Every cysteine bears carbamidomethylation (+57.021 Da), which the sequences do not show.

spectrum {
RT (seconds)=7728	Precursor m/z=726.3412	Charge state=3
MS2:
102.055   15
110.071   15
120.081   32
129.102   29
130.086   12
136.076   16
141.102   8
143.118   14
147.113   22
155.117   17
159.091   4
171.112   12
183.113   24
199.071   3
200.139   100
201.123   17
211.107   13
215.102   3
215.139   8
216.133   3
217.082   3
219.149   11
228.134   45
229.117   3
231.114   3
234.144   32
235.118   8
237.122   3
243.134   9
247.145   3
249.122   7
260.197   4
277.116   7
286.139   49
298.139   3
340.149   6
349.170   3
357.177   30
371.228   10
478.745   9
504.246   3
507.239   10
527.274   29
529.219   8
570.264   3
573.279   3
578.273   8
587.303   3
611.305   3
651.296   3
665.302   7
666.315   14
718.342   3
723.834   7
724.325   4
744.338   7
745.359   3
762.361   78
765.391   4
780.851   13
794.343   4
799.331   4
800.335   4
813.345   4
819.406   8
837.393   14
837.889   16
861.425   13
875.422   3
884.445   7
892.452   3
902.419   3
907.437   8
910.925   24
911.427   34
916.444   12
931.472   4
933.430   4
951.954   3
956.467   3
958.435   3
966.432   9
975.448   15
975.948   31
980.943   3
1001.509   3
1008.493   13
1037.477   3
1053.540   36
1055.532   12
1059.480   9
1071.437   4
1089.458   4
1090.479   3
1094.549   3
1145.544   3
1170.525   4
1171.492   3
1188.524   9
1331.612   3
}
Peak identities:
| m/z | ion |
|---|---|
| 102.06 | E immonium |
| 110.07 | H immonium |
| 120.08 | F immonium |
| 129.10 | y1-H2O |
| 130.09 | y1-NH3 |
| 147.11 | y1 |
| 199.07 | TD-H2O internal |
| 200.14 | a2 |
| 211.11 | b2-NH3 |
| 215.14 | LE-CO internal |
| 216.13 | y2-H2O |
| 217.08 | TD internal |
| 219.15 | FV-CO internal |
| 228.13 | b2 |
| 234.14 | y2 |
| 243.13 | LE internal |
| 247.15 | FV internal |
| 249.12 | EF-CO internal |
| 277.12 | EF internal |
| 340.15 | b3-NH3 |
| 349.17 | y3 |
| 357.18 | b3 |
| 504.25 | b4 |
| 507.24 | y5 |
| 573.28 | y11^2 |
| 578.27 | y6 |
| 665.30 | y7 |
| 666.32 | y13^2 |
| 723.83 | y14^2 |
| 744.34 | y8-H2O |
| 762.36 | y8 |
| 780.85 | y15^2 |
| 837.39 | y16^2 |
| 837.89 | y16^2 13C |
| 861.43 | y9 |
| 902.42 | y17-NH3^2 |
| 910.93 | y17^2 |
| 911.43 | y17^2 13C |
| 966.43 | y18-H2O^2 |
| 975.45 | y18^2 |
| 975.95 | y18^2 13C |
| 1008.49 | y10 |
| 1145.54 | y11 |
| 1331.61 | y13 |
Best match: NLEFLNN[Deamidated]GEHFVPSAGTDSK
Confidence: 95%
PTMs: deamidation on N7 | Share of listed intensity explained: 63% | Backbone bonds with an ion: 16 of 19 | Neutral mass: 2176.002 Da

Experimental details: The sample comes from Homo sapiens. Sample conditions: method: Q Exactive, LC-MS/MS. The technique used to fragment the peptides was HCD.